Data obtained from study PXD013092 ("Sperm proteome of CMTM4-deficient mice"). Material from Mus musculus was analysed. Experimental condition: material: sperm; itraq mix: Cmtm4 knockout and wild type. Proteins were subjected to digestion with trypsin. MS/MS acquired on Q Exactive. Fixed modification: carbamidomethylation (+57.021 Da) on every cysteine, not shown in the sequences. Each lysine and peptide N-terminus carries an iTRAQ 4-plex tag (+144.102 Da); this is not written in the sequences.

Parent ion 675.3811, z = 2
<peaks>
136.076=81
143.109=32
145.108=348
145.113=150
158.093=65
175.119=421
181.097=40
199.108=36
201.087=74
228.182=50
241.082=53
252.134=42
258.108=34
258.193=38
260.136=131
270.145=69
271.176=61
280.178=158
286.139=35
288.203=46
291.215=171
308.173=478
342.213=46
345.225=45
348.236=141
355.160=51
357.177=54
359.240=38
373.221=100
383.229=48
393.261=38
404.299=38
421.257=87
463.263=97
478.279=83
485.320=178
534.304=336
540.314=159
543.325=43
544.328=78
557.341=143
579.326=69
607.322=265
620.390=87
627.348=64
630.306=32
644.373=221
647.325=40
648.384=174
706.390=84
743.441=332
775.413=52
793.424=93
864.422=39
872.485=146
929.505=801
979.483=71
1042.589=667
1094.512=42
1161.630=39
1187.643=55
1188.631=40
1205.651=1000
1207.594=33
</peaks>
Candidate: YIGEVSPTALR (99%)
Elemental formula: C58[13C]3H100N15[15N]O18; Calculated mass: 1348.7473 Da; Precursor mass error: +0.3 ppm; Share of listed intensity explained: 61%; Bond coverage: 9 of 10; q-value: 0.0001; Protein match: Solute carrier family 2, facilitated glucose transporter member 3 (Slc2a3, P32037); Position in protein: 141-151; Measured neutral mass: 1348.748 Da; Termini: one end was not made by the enzyme; Order not shown by the fragments: P7-T8
Fragment assignments:
mz,ion
136.076,Imm-Y
145.108,cleaved tag
158.093,y1-NH3+
175.119,y1+
181.097,int. PT-H2O
199.108,int. PT
252.134,int. PTA-H2O
270.145,int. PTA
271.176,y2-NH3+
280.178,a1+
286.139,int. GEV
288.203,y2+
308.173,b1+
342.213,y3-NH3+
357.177,int. SPTA
359.240,y3+
383.229,int. PTAL
393.261,a2+
421.257,b2+
478.279,b3+
540.314,y5-NH3+
557.341,y5+
579.326,a4+
607.322,b4+
627.348,y6-NH3+
644.373,y6+
706.390,b5+
743.441,y7+
775.413,b6-H2O+
793.424,b6+
872.485,y8+
929.505,y9+
1042.589,y10+